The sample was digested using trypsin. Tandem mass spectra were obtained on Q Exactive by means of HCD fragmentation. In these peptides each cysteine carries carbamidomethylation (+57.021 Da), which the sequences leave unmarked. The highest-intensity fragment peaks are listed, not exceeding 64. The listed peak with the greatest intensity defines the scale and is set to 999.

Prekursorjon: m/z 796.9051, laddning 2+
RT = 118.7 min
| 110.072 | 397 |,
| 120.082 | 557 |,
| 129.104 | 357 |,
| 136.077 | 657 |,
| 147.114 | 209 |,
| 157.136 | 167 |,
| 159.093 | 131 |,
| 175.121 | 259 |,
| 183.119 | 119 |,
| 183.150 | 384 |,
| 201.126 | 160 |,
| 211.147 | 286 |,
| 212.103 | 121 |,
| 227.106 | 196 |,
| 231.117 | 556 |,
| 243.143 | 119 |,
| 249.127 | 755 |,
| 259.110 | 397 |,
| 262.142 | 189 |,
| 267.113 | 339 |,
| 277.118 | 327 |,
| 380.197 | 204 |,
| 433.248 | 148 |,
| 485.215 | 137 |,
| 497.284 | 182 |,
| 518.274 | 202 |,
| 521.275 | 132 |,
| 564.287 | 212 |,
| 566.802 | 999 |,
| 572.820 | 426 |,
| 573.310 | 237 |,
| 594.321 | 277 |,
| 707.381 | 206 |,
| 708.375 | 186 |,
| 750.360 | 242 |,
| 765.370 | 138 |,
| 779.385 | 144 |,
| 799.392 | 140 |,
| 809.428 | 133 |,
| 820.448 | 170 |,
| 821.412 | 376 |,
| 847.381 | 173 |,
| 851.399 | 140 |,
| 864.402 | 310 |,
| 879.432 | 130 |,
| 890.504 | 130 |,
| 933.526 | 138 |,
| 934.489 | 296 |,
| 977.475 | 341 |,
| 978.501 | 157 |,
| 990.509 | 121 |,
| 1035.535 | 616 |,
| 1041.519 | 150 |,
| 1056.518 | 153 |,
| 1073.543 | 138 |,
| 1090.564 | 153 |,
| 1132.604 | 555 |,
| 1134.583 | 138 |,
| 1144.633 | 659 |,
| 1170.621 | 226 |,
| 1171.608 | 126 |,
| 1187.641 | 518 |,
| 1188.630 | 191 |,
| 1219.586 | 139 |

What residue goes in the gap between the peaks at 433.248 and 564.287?
The peaks are 131.039 apart, matching methionine (M) with residue mass 131.040.

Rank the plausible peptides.
#1 EFEPLLNWMK(carb)DK | probable, 90%

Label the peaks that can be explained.
120.082 is immonium F; 129.104 is y1-H2O; 147.114 is y1; 159.093 is immonium W; 249.127 is a2; 259.110 is b2-H2O; 262.142 is y2; 277.118 is b2; 433.248 is y3; 485.215 is b4-H2O; 564.287 is y4; 594.321 is y9 2+; 750.360 is y5; 847.381 is y6-NH3; 864.402 is y6; 977.475 is y7; 1073.543 is y8-NH3; 1090.564 is y8; 1170.621 is y9-NH3; 1187.641 is y9

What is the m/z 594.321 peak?
The annotation at m/z 594.321 is y9 2+, which stands for the last 9 residues (PLLNWMKDK), charge 2+.

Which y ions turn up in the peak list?
y1, y2, y3, y4, y5, y6, y7, y8 and y9.

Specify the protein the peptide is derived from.
Endoplasmin (HSP90B1, P14625), residues 614 to 625.